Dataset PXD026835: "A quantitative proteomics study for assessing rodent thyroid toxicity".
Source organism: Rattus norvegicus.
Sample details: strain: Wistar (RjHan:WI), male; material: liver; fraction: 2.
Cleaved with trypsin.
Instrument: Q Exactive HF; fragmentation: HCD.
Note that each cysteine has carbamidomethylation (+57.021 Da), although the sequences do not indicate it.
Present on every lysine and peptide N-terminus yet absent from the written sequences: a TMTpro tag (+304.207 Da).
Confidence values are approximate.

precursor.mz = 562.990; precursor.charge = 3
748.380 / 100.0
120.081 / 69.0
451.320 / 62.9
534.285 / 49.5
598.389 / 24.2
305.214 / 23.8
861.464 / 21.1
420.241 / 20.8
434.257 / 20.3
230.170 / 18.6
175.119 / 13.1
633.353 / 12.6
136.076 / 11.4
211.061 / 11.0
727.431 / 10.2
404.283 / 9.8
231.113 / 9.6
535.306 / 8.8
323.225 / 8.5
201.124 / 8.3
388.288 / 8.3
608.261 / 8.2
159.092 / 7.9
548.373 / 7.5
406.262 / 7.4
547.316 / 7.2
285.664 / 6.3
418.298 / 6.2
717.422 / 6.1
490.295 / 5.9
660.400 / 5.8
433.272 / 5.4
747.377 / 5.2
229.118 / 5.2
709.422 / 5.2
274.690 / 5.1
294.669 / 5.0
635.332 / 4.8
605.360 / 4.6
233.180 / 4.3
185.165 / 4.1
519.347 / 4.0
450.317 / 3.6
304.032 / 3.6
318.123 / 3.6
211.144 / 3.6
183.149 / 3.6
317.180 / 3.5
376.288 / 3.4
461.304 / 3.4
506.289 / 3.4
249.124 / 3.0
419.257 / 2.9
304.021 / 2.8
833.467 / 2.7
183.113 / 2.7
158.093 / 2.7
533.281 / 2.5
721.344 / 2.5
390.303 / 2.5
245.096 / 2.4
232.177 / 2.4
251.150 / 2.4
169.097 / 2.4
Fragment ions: 451.32 is y1, 598.39 is y2, 727.43 is y3, 420.24 is b1, 534.29 is b2, 633.35 is b3, 748.38 is b4, 861.46 is b5, 709.42 is y3-H2O, 506.29 is a2, 605.36 is a3, 833.47 is a5, 201.12 is internal DL-CO, 229.12 is internal DL, 120.08 is immonium F, 305.21 is intact tag
Peptide call: DNVDLVEFK - 99%
Molecular formula: C64[13C]14H125N13[15N]4O23; Calculated monoisotopic mass: 1685.9485 Da; Explained intensity: 60%; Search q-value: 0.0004; Precursor neutral mass: 1685.948 Da; Stretches of unproven order: none